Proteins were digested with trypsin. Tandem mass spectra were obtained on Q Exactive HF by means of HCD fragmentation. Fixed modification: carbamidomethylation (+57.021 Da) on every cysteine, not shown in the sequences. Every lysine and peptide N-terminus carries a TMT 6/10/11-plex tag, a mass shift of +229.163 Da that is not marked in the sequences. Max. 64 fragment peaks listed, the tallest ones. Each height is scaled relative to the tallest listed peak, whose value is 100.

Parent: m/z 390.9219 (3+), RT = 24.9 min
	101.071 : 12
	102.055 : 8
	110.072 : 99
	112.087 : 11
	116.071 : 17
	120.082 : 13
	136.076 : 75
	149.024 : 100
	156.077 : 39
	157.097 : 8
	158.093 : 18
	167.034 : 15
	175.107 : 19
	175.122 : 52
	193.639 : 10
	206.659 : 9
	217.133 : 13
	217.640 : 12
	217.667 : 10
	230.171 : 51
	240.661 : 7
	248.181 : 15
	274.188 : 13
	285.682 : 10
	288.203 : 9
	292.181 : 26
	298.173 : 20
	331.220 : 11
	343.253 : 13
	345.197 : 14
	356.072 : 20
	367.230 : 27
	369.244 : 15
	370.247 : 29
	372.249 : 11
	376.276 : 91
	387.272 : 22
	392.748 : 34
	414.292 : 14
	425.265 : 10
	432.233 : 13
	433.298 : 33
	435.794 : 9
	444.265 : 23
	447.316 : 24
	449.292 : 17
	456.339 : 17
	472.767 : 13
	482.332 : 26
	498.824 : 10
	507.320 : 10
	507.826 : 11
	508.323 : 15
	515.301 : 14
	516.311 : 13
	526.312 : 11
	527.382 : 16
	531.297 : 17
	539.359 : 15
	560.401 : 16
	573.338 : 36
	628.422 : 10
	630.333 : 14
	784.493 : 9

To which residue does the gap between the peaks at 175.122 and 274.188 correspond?
The residue matching the gap of 99.066 is valine (V), residue mass 99.068.

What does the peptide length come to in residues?
8 residues long.

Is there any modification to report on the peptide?
No, there is none to report.

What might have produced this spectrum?
RLVGEIVR (98%)

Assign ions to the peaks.
175.122 = y1 +R, 274.188 = y2 +V, 387.272 = y3 +I, 516.311 = y4 +E, 573.338 = y5 +G, 193.639 = b1 2+ +R, 784.493 = b5, 392.748 = b5 2+, 449.292 = b6 2+ +I, 498.824 = b7 2+ +V, 158.093 = y1-NH3, 370.247 = y3-NH3, 482.332 = b2-NH3, 102.055 = Imm-E, 112.087 = Imm-R-NH3, 230.171 = cleaved tag

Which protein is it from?
Nucleoside diphosphate kinase (Nme3, A6HCY6), residues 36 to 43.

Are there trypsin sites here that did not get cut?
1 altogether: after R1.

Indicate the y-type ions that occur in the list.
y1, y2, y3, y4 and y5.